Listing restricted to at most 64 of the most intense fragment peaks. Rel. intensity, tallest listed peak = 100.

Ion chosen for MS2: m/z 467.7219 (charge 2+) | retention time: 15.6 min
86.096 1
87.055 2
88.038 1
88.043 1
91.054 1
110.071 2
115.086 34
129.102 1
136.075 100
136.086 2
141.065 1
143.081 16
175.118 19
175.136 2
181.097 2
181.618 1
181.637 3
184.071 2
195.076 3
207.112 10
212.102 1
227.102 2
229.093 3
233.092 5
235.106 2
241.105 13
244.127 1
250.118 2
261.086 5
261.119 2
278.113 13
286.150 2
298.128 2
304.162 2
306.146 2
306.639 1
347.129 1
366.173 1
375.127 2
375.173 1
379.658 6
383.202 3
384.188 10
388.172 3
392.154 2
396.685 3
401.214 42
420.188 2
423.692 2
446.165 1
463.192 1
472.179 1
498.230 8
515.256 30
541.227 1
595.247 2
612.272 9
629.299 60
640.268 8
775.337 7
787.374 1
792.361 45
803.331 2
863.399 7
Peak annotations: {"y(1)": 175.12, "y(2)": 304.16, "y(3)": 401.21, "y(4)": 515.26, "y(5)": 629.30, "y(6)": 792.36, "y(6)++": 396.69, "y(7)": 863.40, "b(2)": 143.08, "b(3)": 306.15, "b(4)": 420.19, "y(2)-H2O": 286.15, "y(3)-H2O": 383.20, "y(3)-NH3": 384.19, "y(4)-NH3": 498.23, "y(5)-NH3": 612.27, "y(5)-NH3++": 306.64, "y(6)-NH3": 775.34, "y(6)-NH3++": 388.17, "y(7)-NH3++": 423.69, "a(2)": 115.09, "AY-CO internal": 207.11, "NP internal": 212.10, "PE internal": 227.10, "NN internal": 229.09, "AY internal": 235.11, "YN-CO internal": 250.12, "YN internal": 278.11, "YNN internal": 392.15, "AYNN internal": 463.19, "N immonium": 87.06, "Y immonium": 136.08}
Sequences that fit:
* AAYNNPER | 0.99
Modifications: none
Precursor error: -1.3 ppm
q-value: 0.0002

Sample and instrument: Sample origin: Arabidopsis thaliana. Immunoprecipitation of tagged DCS proteins, on-bead Lys-C/trypsin digestion, StageTip cleanup; Easy-nLC 1200 with a 35 cm C18 column, 75 min gradient; Orbitrap Eclipse DDA with HCD fragmentation and ion-trap MS2. Sample conditions: genotype: DCS3 overexpression (HA tag); treatment: immunoprecipitation bait DCS3 (HA tag). Digestion enzyme: trypsin. Note that fragmentation was by HCD.